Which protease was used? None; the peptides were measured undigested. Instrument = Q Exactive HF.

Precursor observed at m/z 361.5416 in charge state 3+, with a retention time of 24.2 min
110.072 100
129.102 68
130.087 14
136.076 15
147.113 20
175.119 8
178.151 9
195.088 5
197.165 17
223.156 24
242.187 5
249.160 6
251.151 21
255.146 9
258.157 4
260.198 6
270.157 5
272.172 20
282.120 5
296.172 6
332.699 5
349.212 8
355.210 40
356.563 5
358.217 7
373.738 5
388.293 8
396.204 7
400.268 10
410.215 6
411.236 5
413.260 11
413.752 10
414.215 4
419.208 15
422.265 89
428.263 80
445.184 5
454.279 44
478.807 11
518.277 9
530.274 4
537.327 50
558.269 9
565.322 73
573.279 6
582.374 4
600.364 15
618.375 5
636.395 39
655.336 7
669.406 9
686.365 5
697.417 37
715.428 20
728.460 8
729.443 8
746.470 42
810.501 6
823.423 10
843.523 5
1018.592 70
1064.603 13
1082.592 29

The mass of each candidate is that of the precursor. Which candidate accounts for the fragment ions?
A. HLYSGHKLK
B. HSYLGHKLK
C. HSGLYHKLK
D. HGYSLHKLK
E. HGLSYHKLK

Option: A; peptide: HLYSGHKLK.

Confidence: 99%
Ions assigned: H immonium at 110.07; y_1-H2O at 129.10; y_1-NH3 at 130.09; Y immonium at 136.08; y_1 at 147.11; a_2 at 223.16; y_2-H2O at 242.19; b_2 at 251.15; y_2 at 260.20; SGH internal at 282.12; y_3 at 388.29; b_3-H2O at 396.20; SGHK internal at 410.22; b_3 at 414.22; YSGH internal at 445.18; a_5 at 530.27; b_5 at 558.27; y_5 at 582.37; y_6 at 669.41; b_7 at 823.42
Likely also present: RTLGHVM[Oxidation]PR, charge 3, m/z 361.53; its peaks: y_1 at 175.12; b_2 at 258.16; y_2 at 272.17; y_3 at 419.21; b_4 at 428.26; y_4 at 518.28; b_5 at 565.32; y_5 at 655.34